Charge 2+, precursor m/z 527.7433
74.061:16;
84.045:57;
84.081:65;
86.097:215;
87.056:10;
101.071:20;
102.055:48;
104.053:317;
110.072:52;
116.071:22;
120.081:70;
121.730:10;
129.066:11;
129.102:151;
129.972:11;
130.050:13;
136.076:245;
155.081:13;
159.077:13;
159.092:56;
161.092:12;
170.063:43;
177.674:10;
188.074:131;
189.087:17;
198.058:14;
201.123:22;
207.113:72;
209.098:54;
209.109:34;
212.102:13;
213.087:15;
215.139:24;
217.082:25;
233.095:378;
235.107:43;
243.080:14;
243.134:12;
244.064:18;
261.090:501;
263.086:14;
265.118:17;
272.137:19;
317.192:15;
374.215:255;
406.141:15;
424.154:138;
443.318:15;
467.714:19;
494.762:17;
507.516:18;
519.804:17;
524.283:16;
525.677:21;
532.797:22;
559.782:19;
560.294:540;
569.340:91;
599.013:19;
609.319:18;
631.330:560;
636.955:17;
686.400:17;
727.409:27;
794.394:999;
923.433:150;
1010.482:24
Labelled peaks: immonium E-H2O 84.045, immonium E 102.055, immonium M 104.053, immonium Y 136.076, immonium W 159.092, y2 161.092, YA-CO internal 207.113, a2 233.095, YA internal 235.107, b2-H2O 243.080, b2 261.090, y5-NH3^2 272.137, y3 317.192, y4 374.215, b3-H2O 406.141, b3 424.154, y5 560.294, y6 631.330, y7 794.394, y8 923.433
Candidate: MEYAWGRAA
Certainty: high, 99%
Modified residues: none
Share of listed intensity explained: 74%
Cleavages seen: 7 of 8
From protein: p53 apoptosis effector related to PMP-22 (PERP, Q96FX8)
Location: 69-77
Taxon: Homo sapiens
Observed mass: 1053.472 Da

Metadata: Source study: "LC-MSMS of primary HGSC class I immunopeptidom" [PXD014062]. The sample was taken from Homo sapiens. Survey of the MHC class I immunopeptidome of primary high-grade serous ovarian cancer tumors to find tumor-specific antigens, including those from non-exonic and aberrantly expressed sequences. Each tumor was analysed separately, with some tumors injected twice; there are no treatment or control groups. Digestion protocol: none (no protease). MS used: Q Exactive HF.